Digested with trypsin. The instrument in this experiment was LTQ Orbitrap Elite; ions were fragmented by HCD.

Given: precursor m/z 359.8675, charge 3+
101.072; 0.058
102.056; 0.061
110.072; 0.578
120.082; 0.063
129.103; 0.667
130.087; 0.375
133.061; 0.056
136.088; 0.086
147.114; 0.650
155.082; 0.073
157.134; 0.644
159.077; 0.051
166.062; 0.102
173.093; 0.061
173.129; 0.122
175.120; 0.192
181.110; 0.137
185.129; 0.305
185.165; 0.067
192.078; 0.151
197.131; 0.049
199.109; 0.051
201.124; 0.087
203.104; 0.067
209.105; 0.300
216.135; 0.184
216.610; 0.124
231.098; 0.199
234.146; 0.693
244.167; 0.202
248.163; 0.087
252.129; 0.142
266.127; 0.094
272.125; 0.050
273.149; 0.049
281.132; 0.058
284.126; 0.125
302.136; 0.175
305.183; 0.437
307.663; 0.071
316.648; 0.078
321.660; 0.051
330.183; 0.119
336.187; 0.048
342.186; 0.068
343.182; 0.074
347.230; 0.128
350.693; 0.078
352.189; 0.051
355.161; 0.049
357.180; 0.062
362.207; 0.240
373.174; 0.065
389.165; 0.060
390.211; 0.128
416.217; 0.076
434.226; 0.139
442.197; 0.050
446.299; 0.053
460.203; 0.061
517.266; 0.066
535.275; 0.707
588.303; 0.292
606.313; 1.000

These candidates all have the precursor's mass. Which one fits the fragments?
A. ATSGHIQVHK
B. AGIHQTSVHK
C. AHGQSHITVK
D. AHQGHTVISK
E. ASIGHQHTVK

D. In terms of matched b and y ions, the counts are 2 for A, 1 for B, 4 for C, 7 for D and 3 for E.

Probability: 99%
Fragment annotation:
101.072,immonium Q
110.072,immonium H
129.103,y1-H2O+
130.087,y1-NH3+
147.114,y1+
181.110,a2+
209.105,b2+
216.135,y2-H2O+
234.146,y2+
266.127,b5++
316.648,b6++
336.187,y9+++
347.230,y3+
357.180,b7-H2O++
446.299,y4+